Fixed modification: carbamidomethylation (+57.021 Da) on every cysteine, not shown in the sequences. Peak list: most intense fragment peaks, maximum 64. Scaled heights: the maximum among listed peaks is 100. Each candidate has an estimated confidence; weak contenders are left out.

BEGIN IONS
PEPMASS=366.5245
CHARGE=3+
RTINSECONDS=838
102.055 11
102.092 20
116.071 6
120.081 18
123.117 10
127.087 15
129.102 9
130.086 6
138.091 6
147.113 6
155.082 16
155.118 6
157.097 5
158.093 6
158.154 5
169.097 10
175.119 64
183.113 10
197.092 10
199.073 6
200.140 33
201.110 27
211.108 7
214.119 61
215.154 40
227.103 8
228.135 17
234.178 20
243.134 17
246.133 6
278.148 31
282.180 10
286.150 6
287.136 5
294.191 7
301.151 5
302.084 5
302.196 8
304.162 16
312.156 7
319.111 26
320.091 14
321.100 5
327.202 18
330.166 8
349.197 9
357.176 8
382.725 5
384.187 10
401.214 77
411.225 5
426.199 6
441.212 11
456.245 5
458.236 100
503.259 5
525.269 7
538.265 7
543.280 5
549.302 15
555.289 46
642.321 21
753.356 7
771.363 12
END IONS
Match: VNLESPGPER (confidence 99%)
Modifications: none; Precursor error: +0.3 ppm; Share of listed intensity explained: 68%; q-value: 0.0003; Observed mass: 1096.552 Da
Peak annotations:
ion	m/z
E immonium	102.055
internal-PG-CO	127.087
internal-PG	155.082
y(1)-NH3	158.093
y(1)	175.119
b(2)-NH3	197.092
internal-NL-CO	200.140
y(3)²⁺	201.110
b(2)	214.119
internal-PE	227.103
internal-NL	228.135
internal-LE	243.134
y(5)²⁺	278.148
y(2)-H2O	286.150
y(2)-NH3	287.136
y(2)	304.162
internal-LES-H2O	312.156
b(3)	327.202
internal-LES	330.166
internal-NLE	357.176
y(3)-NH3	384.187
y(3)	401.214
y(4)-NH3	441.212
b(4)	456.245
y(4)	458.236
b(5)-H2O	525.269
y(5)-NH3	538.265
b(5)	543.280
y(5)	555.289
y(6)	642.321
y(7)-H2O	753.356
y(7)	771.363

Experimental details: Species listed for the study: Homo sapiens and Mus musculus. The sample: strain: SH-SY5Y; material: SH-SY5Y cells differentiated into neurons; genotype: wild type; treatment: anti-sacsin immunoprecipitation; extract: sacsin immunoprecipitation eluate; method: Q Exactive HF. Protein digestion was performed with trypsin. Fragmentation type: HCD.